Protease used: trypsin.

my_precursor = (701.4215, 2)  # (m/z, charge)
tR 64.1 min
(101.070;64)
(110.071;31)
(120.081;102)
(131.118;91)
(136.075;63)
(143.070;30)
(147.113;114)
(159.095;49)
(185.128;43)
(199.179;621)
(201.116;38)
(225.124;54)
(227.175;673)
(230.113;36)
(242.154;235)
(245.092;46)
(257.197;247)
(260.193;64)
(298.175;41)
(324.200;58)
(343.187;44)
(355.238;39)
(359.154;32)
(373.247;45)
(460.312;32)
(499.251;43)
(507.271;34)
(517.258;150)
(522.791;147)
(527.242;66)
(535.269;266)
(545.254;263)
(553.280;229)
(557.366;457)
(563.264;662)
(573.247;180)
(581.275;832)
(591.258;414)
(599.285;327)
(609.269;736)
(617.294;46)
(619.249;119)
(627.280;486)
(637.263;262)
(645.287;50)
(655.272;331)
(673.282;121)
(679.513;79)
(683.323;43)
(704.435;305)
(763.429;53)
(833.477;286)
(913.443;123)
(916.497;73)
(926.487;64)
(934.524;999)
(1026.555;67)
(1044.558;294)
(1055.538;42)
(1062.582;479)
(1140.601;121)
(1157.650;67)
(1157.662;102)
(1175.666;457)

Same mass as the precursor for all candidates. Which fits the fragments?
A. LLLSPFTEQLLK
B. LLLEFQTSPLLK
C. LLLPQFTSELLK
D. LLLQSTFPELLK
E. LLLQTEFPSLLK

E - LLLQTEFPSLLK. Counting the matched b and y ions gives 5 for A, 6 for B, 5 for C, 6 for D and 10 for E.

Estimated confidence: high
Explained peaks: imm(Q) (101.070) | imm(F) (120.081) | y1 (147.113) | a2 (199.179) | b2 (227.175) | int. QT (230.113) | y2 (260.193) | int. PSL (298.175) | int. QTE (359.154) | y4 (460.312) | y9-H2O²⁺ (522.791) | y5 (557.366) | y6 (704.435) | y7 (833.477) | y8 (934.524) | y9 (1062.582) | y10-H2O (1157.662) | y10 (1175.666)